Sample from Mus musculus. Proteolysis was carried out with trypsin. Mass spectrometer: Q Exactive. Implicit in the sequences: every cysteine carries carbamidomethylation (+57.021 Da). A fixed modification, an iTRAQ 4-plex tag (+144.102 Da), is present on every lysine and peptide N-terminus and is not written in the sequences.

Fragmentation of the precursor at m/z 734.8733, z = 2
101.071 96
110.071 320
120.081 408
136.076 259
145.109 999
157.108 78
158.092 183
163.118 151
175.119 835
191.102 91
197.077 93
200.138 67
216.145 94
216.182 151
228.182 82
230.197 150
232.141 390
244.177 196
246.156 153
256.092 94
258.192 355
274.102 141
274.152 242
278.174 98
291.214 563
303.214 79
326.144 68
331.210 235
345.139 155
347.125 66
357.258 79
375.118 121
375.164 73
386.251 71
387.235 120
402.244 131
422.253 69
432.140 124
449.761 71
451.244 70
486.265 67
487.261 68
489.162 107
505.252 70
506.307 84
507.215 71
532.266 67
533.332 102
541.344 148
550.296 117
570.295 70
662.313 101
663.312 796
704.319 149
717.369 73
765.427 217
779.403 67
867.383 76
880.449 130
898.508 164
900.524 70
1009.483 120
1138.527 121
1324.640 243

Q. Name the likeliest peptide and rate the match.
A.
1. SVEEDYVTNIR (almost certain, 99%)

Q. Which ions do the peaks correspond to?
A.
  175.119 y1
  402.244 y3
  765.427 y6
  880.449 y7
  1009.483 y8
  505.252 y8²⁺
  1138.527 y9
  232.141 b1
  331.210 b2
  704.319 b5
  867.383 b6
  157.108 y1-H2O
  158.092 y1-NH3
  486.265 y4-NH3
  303.214 a2
  136.076 imm Y
  145.109 tag ion

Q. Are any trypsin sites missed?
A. Missed cleavages: none.

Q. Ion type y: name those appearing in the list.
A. y1, y3, y6, y7, y8 and y9.

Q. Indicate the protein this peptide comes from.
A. DnaJ homolog subfamily B member 14 (Dnajb14, Q149L6), residues 319 to 329.